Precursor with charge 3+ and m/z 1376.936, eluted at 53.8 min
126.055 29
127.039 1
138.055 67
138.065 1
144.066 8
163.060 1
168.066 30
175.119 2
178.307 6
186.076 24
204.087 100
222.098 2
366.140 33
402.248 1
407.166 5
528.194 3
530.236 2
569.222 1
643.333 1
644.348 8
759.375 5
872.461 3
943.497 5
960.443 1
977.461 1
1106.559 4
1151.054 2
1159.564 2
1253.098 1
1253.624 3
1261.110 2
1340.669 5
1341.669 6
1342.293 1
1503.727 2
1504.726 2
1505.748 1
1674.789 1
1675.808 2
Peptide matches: not identified
Measured neutral mass: 4127.786 Da

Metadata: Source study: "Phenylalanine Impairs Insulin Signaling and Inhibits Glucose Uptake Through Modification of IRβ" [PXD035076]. The analysed material came from Homo sapiens. Enzymatic digestion was performed using trypsin. Spectra were acquired by HCD fragmentation; the instrument was Orbitrap Fusion Lumos.